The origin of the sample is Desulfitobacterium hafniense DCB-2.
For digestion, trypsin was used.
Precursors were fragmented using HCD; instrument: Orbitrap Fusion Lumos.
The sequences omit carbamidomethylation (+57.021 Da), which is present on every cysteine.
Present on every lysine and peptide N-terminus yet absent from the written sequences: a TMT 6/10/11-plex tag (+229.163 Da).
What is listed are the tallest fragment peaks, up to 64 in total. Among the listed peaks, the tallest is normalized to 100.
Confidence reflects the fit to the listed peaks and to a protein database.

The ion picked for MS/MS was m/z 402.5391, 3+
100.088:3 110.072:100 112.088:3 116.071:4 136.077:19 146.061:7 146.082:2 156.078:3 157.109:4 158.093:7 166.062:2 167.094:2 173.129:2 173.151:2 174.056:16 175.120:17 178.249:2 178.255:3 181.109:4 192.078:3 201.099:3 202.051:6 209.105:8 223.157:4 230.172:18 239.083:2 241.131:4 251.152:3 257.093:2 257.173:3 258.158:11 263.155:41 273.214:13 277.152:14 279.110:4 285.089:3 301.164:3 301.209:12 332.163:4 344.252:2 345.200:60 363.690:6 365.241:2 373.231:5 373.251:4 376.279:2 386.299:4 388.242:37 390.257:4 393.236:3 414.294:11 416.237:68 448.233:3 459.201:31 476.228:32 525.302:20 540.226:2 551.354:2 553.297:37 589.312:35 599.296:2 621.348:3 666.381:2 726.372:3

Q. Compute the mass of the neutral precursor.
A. Multiplying (m/z − 1.00728) by 3 gives a neutral mass of 1204.595 Da.

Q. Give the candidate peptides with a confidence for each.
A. DAHIW(+31.99)M(+15.99)R (90%)

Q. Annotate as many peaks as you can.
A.
mz,ion
110.072,immonium H
416.237,b2+
345.200,b1+
388.242,a2+
553.297,b3+
589.312,y4-CH4SO+
476.228,y3-CH4SO+
525.302,a3+
230.172,cleaved tag
175.120,y1+
277.152,b3++
258.158,y2-CH4SO+
209.105,int AH
158.093,y1-NH3+
223.157,int HI-CO
181.109,int AH-CO
157.109,y1-H2O+
332.163,int IW(+31.99)
251.152,int HI
112.088,immonium R-NH3
726.372,y5-CH4SO+
666.381,b4+
540.226,y3+